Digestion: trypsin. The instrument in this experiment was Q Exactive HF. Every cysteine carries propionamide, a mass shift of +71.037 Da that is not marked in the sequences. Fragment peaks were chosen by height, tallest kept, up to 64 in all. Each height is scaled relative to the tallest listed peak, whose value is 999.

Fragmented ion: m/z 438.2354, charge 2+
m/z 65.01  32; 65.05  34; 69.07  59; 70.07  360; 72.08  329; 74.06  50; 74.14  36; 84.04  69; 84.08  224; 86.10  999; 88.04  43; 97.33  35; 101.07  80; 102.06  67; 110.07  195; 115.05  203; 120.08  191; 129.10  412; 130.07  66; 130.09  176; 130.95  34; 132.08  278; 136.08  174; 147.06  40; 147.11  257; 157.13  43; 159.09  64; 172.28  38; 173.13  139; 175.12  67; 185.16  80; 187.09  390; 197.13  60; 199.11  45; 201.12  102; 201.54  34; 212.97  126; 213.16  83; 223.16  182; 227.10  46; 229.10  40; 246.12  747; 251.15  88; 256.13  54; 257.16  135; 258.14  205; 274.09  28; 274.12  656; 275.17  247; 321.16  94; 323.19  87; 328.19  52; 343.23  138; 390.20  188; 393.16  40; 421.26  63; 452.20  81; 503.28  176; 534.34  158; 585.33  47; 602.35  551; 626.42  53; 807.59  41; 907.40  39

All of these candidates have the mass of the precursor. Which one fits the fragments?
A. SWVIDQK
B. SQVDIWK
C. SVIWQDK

A (SWVIDQK).

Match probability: 99%
What each peak is: 72.08 is Imm-V, 84.04 is Imm-Q-NH3, 84.08 is Imm-K-NH3, 86.10 is Imm-L/I, 88.04 is Imm-D, 101.07 is Imm-Q, 129.10 is y1-H2O, 130.09 is y1-NH3, 147.11 is y1, 159.09 is Imm-W, 185.16 is internal VI-CO, 213.16 is internal VI, 246.12 is a2, 257.16 is y2-H2O, 258.14 is y2-NH3, 274.12 is b2, 275.17 is y2, 328.19 is internal VID, 390.20 is y3, 503.28 is y4, 585.33 is y5-NH3, 602.35 is y5
Likely interfering peptide: HIGLIPVK/2 at m/z 438.79, with 251.15 is b2, 343.23 is y3, 421.26 is b4, 534.34 is b5, 626.42 is y6